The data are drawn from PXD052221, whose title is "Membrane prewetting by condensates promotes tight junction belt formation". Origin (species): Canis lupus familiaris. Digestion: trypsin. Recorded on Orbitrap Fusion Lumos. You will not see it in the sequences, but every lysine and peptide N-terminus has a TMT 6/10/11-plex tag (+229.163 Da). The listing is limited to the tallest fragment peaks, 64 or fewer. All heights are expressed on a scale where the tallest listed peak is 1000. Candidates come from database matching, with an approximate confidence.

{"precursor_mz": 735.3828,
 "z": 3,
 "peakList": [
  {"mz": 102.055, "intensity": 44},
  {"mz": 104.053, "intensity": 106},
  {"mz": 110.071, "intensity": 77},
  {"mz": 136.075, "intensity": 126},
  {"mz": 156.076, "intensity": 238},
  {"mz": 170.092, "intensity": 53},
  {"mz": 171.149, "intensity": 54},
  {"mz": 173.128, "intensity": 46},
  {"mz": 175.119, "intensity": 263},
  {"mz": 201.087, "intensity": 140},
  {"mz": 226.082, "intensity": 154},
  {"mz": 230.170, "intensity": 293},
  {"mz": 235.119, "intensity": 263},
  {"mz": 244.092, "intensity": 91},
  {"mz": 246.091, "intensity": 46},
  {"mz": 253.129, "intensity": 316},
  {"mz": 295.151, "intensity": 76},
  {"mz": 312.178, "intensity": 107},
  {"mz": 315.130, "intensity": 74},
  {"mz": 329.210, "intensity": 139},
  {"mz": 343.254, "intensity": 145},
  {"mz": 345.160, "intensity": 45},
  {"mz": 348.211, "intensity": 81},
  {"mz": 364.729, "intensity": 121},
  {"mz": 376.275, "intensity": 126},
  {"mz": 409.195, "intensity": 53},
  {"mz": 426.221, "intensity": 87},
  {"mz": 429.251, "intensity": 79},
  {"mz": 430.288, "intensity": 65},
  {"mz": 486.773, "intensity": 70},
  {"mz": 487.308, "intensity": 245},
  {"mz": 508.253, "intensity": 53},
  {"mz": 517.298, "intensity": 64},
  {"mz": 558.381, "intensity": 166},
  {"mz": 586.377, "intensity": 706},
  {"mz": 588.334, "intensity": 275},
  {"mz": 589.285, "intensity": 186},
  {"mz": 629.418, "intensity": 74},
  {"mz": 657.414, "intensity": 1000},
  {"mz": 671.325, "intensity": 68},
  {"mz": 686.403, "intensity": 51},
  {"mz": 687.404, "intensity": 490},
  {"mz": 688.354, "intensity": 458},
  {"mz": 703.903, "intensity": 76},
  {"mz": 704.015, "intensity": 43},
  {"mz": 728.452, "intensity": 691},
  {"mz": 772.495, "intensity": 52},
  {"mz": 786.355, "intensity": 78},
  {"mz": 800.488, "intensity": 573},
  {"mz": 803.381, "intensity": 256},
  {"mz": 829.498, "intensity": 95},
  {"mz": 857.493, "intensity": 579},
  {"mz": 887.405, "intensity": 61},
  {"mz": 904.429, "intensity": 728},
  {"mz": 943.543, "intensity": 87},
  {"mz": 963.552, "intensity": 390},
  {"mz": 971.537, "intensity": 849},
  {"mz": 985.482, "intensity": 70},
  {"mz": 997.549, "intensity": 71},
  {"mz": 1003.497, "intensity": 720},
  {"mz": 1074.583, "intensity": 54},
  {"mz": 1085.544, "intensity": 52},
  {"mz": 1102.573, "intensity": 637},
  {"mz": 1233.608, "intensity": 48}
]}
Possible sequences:
* LSGVAAENMVVTDVYNHR | very strong, 99%
PTMs: only the fixed ones; Formula: C92[13C]4H155N26[15N]O30S; Error: +0.3 ppm; Bonds covered: 17 of 17; Protein match: Ubiquitin carboxyl-terminal hydrolase (USP4, A0A8C0NH91); Residues: 525-542; Species: Canis lupus
Assigned peaks: immonium E (102.055) | immonium M (104.053) | immonium H (110.071) | immonium Y (136.075) | y1 (175.119) | AE internal (201.087) | EN-18 internal (226.082) | intact tag (230.170) | EN internal (244.092) | NM internal (246.091) | y2 (312.178) | AEN internal (315.130) | b1 (343.254) | NMV internal (345.160) | y3-17 (409.195) | y3 (426.221) | b2 (430.288) | b3 (487.308) | a4 (558.381) | b4 (586.377) | y4 (589.285) | a5 (629.418) | b5 (657.414) | y5-17 (671.325) | y5 (688.354) | b6 (728.452) | y6-17 (786.355) | y6 (803.381) | a7 (829.498) | b7 (857.493) | y7-17 (887.405) | y7 (904.429) | a8 (943.543) | b8 (971.537) | y8-18 (985.482) | y8 (1003.497) | a9 (1074.583) | b9-17 (1085.544) | b9 (1102.573) | y10 (1233.608)